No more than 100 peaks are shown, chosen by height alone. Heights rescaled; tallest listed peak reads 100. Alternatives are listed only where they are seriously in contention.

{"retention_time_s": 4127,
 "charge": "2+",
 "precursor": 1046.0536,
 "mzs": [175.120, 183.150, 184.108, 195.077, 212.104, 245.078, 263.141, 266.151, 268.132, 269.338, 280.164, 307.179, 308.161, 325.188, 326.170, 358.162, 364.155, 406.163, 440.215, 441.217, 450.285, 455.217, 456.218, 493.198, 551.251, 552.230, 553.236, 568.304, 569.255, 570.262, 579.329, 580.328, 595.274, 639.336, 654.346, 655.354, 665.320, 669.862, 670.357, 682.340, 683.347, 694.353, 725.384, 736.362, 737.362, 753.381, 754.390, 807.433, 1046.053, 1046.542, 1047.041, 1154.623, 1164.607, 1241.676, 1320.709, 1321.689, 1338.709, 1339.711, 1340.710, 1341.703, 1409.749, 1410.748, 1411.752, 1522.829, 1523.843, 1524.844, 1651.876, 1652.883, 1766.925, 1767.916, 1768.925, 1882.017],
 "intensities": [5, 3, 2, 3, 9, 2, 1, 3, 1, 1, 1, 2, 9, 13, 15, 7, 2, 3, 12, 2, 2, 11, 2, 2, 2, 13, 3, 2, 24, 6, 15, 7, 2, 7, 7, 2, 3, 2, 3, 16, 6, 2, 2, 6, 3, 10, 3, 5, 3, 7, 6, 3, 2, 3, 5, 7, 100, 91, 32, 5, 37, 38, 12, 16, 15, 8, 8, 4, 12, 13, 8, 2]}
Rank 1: NPLDELAPSTFVLDEFKR, high
Modified residues: none; Precursor mass error: +11.6 ppm; Intensity explained: 94%; Backbone bonds with an ion: 12 of 17; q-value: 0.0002; Protein match: Glutathione S-transferase domain-containing protein (efa1G, B0G141); Residues: 250-267; Observed mass: 2090.093 Da
Annotation:
| m/z | ion |
|---|---|
| 1338.709 | y11 |
| 1339.711 | y11 isotope |
| 1410.748 | y12 isotope |
| 1409.749 | y12 |
| 1340.710 | y11 2nd isotope |
| 569.255 | b5 |
| 1522.829 | y13 |
| 682.340 | b6 |
| 579.329 | y4 |
| 1523.843 | y13 isotope |
| 326.170 | int(PLD) |
| 552.230 | b5-NH3 |
| 325.188 | b3 |
| 1767.916 | y15 isotope |
| 440.215 | b4 |
| 1766.925 | y15 |
| 1411.752 | y12 2nd isotope |
| 455.217 | int(PLDE) |
| 753.381 | b7 |
| 308.161 | b3-NH3 |
| 212.104 | b2 |
| 1651.876 | y14 |
| 1524.844 | y13 2nd isotope |
| 1768.925 | y15 2nd isotope |
| 654.346 | a6 |
| 580.328 | y4 isotope |
| 639.336 | int(PLDELA) |
| 358.162 | int(LDE) |
| 1321.689 | y11-NH3 |
| 736.362 | b7-NH3 |
| 570.262 | b5 isotope |
| 683.347 | b6 isotope |
| 1341.703 | y11 3rd isotope |
| 807.433 | y6 |
| 175.120 | y1 |
| 1320.709 | y11-H2O |
| 1652.883 | y14 isotope |
| 1154.623 | y9 |
| 665.320 | b6-NH3 |
| 1046.053 | precursor 2+ |
| 553.236 | b5-NH3 isotope |
| 737.362 | b7-NH3 isotope |
| 195.077 | b2-NH3 |
| 754.390 | b7 isotope |
| 694.353 | y5 |
| 655.354 | a6 isotope |
| 456.218 | int(PLDE) isotope |
| 441.217 | b4 isotope |
| 551.251 | b5-H2O |
| 450.285 | y3 |
| 568.304 | int(PLDEL) |
| 669.862 | y11 2+ |
| 725.384 | a7 |
| 245.078 | int(DE) |
| 184.108 | a2 |
| 307.179 | b3-H2O |

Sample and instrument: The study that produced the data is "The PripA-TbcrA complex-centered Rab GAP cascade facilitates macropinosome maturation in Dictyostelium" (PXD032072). Material from Dictyostelium discoideum was analysed. The digestion used trypsin. The fragmentation method was HCD, and the measurements were made on Q Exactive.